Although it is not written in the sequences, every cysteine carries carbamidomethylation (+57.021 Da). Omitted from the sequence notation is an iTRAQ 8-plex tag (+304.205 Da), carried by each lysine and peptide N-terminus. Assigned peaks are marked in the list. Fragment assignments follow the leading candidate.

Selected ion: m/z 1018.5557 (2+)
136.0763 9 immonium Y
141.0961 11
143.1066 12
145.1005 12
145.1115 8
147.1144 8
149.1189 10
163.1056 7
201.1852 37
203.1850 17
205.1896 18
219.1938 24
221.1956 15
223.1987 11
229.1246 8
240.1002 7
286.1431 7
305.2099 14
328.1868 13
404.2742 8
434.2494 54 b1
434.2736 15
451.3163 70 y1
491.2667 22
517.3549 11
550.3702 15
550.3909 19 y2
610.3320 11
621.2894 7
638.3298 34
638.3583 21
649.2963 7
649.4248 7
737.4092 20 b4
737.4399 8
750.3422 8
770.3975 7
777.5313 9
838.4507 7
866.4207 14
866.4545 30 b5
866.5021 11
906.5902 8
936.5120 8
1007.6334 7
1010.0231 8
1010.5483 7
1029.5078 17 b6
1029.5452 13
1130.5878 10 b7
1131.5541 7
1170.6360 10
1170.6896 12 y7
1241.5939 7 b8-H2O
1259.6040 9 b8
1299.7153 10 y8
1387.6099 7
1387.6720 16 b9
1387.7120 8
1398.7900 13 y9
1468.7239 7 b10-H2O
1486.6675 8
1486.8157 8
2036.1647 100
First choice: EGFVEYTEQVVK
Confidence in the match: high
Could also be: none
Theoretical neutral mass: 2035.1087 Da | Intensity explained: 31% | Bonds covered: 10 of 11 | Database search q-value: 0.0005 | Protein match: Importin N-terminal domain-containing protein (IPO5, A0ABI7YHW3) | Position in protein: 712-723 | Precursor neutral mass: 2035.097 Da | Order not fixed by the main ion series: G2-F3

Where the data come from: The sample is from Felis catus. Recorded for this sample: time: 7 days post-infection. Protein cleavage by trypsin. Mass spectrometer: TripleTOF 5600.